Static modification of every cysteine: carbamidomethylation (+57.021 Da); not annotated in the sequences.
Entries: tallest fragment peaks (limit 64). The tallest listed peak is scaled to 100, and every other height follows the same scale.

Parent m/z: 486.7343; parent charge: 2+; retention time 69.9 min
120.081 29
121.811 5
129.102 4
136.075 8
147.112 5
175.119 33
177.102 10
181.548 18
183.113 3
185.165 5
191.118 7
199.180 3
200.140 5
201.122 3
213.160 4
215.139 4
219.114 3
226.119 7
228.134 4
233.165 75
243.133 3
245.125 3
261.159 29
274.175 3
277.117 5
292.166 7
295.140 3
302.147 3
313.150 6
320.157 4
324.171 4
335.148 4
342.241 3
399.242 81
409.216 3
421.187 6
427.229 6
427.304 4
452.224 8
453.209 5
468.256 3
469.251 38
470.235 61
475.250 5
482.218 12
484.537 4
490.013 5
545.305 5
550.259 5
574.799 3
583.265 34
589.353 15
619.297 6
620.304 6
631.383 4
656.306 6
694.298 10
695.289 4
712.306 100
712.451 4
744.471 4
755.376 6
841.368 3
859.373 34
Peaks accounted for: y1 = 175.119; y2 = 335.148; y3 = 482.218; y4 = 583.265; y5 = 712.306; y6 = 859.373; b2 = 261.159; y5-H2O = 694.298; y6-H2O = 841.368; y6-H2O²⁺ = 421.187; b5-H2O = 620.304; a2 = 233.165; int(FE) = 277.117; F immonium = 120.081
Possible identities:
1. IFETFCR (99%)
PTMs: only the fixed ones
Formula: C44H65N11O12S
Theoretical neutral mass: 971.4535 Da
Explained intensity: 48%
Bond coverage: 6 of 6
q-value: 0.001
Species: Mus musculus
Measured neutral mass: 971.454 Da
Specificity: one end was not made by the enzyme
Order not fixed by the main ion series: none

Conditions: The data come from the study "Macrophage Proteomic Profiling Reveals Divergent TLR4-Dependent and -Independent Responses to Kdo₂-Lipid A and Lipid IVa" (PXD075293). Derived from Mus musculus. Sample conditions: strain: immortalized bone-marrow-derived macrophages (iBMDM); material: cells; genotype: wild type; treatment: Pam3CSK4 priming then transfected Kdo2-lipid A (double stimulation); time: 6 h priming then 24 h transfection. The digest was prepared with trypsin. Instrument: LTQ Orbitrap Elite; fragmentation: HCD.